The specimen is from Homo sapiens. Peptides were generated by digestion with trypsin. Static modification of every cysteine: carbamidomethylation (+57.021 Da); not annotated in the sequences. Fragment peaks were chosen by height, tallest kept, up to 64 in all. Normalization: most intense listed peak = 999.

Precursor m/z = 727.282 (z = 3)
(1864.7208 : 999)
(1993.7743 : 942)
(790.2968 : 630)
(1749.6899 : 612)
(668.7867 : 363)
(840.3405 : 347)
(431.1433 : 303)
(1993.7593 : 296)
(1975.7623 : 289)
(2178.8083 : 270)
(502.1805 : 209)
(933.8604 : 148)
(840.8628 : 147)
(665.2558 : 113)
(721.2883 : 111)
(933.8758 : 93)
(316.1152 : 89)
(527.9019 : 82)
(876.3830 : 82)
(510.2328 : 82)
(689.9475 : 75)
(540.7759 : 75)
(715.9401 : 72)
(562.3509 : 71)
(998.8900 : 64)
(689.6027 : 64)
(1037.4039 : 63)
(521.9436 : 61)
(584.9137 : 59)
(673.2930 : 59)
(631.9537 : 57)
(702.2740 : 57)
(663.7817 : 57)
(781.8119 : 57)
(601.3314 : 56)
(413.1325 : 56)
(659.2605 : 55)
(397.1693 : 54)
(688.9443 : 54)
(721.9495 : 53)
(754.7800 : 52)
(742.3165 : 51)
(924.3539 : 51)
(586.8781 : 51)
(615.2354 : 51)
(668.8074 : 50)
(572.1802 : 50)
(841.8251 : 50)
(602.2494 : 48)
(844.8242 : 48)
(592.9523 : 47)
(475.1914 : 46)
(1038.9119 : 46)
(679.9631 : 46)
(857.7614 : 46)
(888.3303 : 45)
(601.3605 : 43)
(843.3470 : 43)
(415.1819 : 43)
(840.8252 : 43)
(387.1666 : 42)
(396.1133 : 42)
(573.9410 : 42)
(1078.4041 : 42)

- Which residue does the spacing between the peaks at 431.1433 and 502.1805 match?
  The interval measures 71.0372 and matches alanine (A), residue mass 71.0371.

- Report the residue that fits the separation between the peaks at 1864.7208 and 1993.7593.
  Subtraction gives 129.0385, which matches the residue mass of glutamate (E) (129.0426).

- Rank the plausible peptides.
  DAEDAVY(+79.97)GRDGYDYDGYR, 0.95

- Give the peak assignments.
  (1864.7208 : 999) y15
(1993.7743 : 942) ?
(790.2968 : 630) y12++
(1749.6899 : 612) y14
(668.7867 : 363) y11++
(840.3405 : 347) ?
(431.1433 : 303) b4
(1993.7593 : 296) y16
(1975.7623 : 289) y16-H2O
(2178.8083 : 270) ?
(502.1805 : 209) b5
(933.8604 : 148) ?
(840.8628 : 147) ?
(665.2558 : 113) ?
(721.2883 : 111) precursor-H2O+++
(933.8758 : 93) ?
(316.1152 : 89) b3
(527.9019 : 82) ?
(876.3830 : 82) ?
(510.2328 : 82) y4
(689.9475 : 75) ?
(540.7759 : 75) ?
(715.9401 : 72) ?
(562.3509 : 71) ?
(998.8900 : 64) ?
(689.6027 : 64) ?
(1037.4039 : 63) ?
(521.9436 : 61) ?
(584.9137 : 59) ?
(673.2930 : 59) y5
(631.9537 : 57) ?
(702.2740 : 57) ?
(663.7817 : 57) ?
(781.8119 : 57) ?
(601.3314 : 56) ?
(413.1325 : 56) b4-H2O
(659.2605 : 55) ?
(397.1693 : 54) ?
(688.9443 : 54) y17+++
(721.9495 : 53) ?
(754.7800 : 52) ?
(742.3165 : 51) ?
(924.3539 : 51) y15-NH3++
(586.8781 : 51) ?
(615.2354 : 51) b11++
(668.8074 : 50) ?
(572.1802 : 50) ?
(841.8251 : 50) ?
(602.2494 : 48) ?
(844.8242 : 48) ?
(592.9523 : 47) ?
(475.1914 : 46) ?
(1038.9119 : 46) ?
(679.9631 : 46) ?
(857.7614 : 46) ?
(888.3303 : 45) ?
(601.3605 : 43) ?
(843.3470 : 43) ?
(415.1819 : 43) internal EDAV
(840.8252 : 43) ?
(387.1666 : 42) ?
(396.1133 : 42) ?
(573.9410 : 42) ?
(1078.4041 : 42) ?